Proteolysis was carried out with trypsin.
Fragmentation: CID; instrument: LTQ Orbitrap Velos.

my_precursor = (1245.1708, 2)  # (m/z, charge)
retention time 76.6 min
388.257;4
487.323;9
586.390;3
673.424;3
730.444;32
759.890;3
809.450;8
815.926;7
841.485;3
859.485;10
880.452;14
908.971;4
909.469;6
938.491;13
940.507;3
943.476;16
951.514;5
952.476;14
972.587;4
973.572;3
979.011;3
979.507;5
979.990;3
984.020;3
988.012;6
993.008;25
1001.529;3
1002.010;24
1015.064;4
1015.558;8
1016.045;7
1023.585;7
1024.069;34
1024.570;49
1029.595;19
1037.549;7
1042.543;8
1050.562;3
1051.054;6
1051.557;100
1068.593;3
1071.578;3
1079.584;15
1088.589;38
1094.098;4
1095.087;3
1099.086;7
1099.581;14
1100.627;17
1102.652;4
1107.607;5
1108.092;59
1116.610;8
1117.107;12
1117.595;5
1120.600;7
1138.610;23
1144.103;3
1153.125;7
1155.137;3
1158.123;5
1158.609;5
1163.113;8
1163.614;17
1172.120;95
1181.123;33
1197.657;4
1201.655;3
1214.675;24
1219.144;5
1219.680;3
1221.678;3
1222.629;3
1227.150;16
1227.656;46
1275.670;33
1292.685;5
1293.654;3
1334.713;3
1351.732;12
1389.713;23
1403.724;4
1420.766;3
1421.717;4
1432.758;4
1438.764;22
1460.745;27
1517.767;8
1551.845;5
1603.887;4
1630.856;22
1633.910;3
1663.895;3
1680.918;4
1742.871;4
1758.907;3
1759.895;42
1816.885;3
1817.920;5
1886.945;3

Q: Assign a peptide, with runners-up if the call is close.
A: ALEEPLRQ[Deamidated]ISHNAGLEGSVVLQK [99%]

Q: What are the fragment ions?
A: b20^2 = 1051.557 | b22^2 = 1172.120 | b21^2 = 1108.092 | y19^2 M+1 = 1024.570 | b16 = 1759.895 | y20^2 = 1088.589 | y19^2 = 1024.069 | b11 = 1275.670 | y7 = 730.444 | b13 = 1460.745 | b19-H2O^2 = 993.008 | y12 = 1214.675 | b19^2 = 1002.010 | b10 = 1138.610 | b12 = 1389.713 | y14 = 1438.764 | b15 = 1630.856 | y10 = 1029.595 | b22-NH3^2 = 1163.614 | y11 = 1100.627 | b18-H2O^2 = 943.476 | y20-H2O^2 = 1079.584 | b21-NH3^2 = 1099.581 | b16^2 = 880.452 | b18^2 = 952.476 | b8 = 938.491 | y13 = 1351.732 | y8 = 859.485 | y4 = 487.323 | y19-NH3^2 = 1015.558 | b22-H2O^2 = 1163.113 | b20-H2O^2 = 1042.543 | b14 = 1517.767 | b7 = 809.450 | b21-H2O^2 = 1099.086 | b15^2 = 815.926 | b10-H2O = 1120.600 | y21^2 = 1153.125 | b17^2 M+1 = 909.469 | y15 = 1551.845 | b17^2 = 908.971 | y12-NH3 = 1197.657 | y19-H2O^2 = 1015.064 | y3 = 388.257 | b16-NH3 = 1742.871 | a13 = 1432.758 | y8-H2O = 841.485 | y6 = 673.424 | y14-H2O = 1420.766 | y21-H2O^2 = 1144.103 | b18-NH3 = 1886.945 | y13-NH3 = 1334.713 | y5 = 586.390

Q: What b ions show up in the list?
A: b7, b8, b10, b11, b12, b13, b14, b15, b16, b17, b18, b19, b20, b21 and b22.

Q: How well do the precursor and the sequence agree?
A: The expected m/z is 1245.1716, making the error -0.6 ppm.